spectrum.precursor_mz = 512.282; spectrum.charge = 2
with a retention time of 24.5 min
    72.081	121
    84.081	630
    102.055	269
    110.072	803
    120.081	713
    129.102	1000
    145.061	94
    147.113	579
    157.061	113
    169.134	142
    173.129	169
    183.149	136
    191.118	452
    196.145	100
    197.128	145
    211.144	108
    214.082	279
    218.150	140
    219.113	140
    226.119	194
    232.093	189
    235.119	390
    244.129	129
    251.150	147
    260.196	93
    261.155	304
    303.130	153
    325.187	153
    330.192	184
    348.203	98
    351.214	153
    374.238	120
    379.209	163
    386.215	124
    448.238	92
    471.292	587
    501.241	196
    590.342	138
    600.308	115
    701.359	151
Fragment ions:
- 147.11: y1 +K
- 261.16: y2 +N
- 374.24: y3 +L
- 471.29: y4 +P
- 232.09: b3 +SSG
- 303.13: b4 +A
- 129.10: y1-H2O
- 244.13: y2-NH3
- 157.06: b2-H2O
- 214.08: b3-H2O
- 325.19: int PLN
- 348.20: int LHP
- 379.21: int GALH
- 84.08: Imm-K-NH3
- 110.07: Imm-H
Rank 1: SSGALHPLNK [99%]
Formula: C44H74N14O14 | Calculated monoisotopic mass: 1022.5509 Da | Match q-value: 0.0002 | From protein: Phenylalanine--tRNA ligase alpha subunit (FRS2, P15625) | Position in protein: 223-232 | Protein's organism: Saccharomyces cerevisiae | Measured neutral mass: 1022.549 Da | Order not shown by the fragments: S1-G3, L5-H6

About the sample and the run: The biological material was derived from Saccharomyces cerevisiae. Cells lysed by sonication in ProteaseMAX, reduced, alkylated, trypsin digested, desalted on Oasis HLB. Nano LC C18 (120 min gradient) on Q Exactive HF, DDA top 15. Protease: trypsin. Analysis was carried out on Q Exactive HF.